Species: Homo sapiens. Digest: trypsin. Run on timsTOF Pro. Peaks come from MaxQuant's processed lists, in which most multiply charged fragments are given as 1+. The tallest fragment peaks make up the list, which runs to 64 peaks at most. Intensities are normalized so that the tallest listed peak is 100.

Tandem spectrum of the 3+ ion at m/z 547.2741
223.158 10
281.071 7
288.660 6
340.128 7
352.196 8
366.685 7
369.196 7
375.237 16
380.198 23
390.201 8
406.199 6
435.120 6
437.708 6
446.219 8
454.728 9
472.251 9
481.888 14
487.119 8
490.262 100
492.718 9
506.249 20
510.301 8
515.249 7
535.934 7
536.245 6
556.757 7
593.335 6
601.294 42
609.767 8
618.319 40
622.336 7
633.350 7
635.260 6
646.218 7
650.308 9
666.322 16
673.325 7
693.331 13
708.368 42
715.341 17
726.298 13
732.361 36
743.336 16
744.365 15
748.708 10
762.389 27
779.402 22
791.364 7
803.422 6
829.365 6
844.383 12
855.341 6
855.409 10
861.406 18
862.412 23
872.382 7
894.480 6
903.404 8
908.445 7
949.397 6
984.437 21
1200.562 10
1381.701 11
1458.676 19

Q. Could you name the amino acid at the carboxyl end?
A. Arginine (R)

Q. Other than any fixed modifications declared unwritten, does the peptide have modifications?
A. The answer is no.

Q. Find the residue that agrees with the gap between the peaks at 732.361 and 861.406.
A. The two peaks differ by 129.045; this matches glutamate (E), residue mass 129.043.

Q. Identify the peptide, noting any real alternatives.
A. LEHLQSAENQDSLR
Estimated probability: 0.99
Also possible: nothing close

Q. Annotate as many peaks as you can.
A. 352.196 = a3; 366.685 = y6^2; 375.237 = y3; 380.198 = b3; 390.201 = b7^2; 446.219 = b8-NH3^2; 454.728 = b8^2; 472.251 = y4-H2O; 490.262 = y4; 601.294 = y5-NH3; 618.319 = y5; 708.368 = b6; 715.341 = y6-NH3; 732.361 = y6; 779.402 = b7; 844.383 = y7-NH3; 861.406 = y7; 908.445 = b8

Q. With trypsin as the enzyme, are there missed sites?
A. None.

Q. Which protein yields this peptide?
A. Stonin-1 (STON1, Q9Y6Q2), residues 233 to 246.